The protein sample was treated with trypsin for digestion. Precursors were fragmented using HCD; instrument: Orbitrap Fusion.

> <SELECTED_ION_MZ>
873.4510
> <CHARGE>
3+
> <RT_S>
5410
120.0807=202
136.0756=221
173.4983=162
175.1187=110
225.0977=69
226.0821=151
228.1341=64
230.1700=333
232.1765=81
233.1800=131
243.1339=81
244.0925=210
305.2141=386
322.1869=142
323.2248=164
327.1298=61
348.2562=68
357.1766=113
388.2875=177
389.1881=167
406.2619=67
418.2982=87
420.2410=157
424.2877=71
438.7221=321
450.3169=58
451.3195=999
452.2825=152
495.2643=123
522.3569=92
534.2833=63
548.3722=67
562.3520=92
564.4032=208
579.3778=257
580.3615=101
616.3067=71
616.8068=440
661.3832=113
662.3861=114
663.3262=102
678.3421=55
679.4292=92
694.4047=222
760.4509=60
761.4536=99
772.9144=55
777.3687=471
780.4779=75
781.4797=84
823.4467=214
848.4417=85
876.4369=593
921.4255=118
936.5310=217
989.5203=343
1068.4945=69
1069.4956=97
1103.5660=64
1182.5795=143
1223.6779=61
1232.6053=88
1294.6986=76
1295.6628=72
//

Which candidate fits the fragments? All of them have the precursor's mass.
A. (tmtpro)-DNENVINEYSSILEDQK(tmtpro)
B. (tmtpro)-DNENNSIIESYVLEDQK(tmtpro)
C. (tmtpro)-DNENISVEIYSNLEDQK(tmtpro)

Best fit: A
In terms of matched b and y ions, the counts are 14 for A, 9 for B and 9 for C.

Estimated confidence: very high, 99%
Ion assignments: y1 +K(tmtpro) 451.32, y2 +Q 579.38, y3 +D 694.40, y4 +E 823.45, y5 +L 936.53, y8 +SSI 1223.68, b1 +(tmtpro)-D 420.24, b2 +N 534.28, b3 +E 663.33, b4 +N 777.37, b5 +V 876.44, b6 +I 989.52, b7 +N 1103.57, b8 +E 1232.61, y2-NH3 562.35, a5 848.44, internal-NE-H2O 226.08, internal-IN 228.13, internal-LE 243.13, internal-NE 244.09, internal-INE 357.18, immonium Y 136.08, cleaved tag 305.21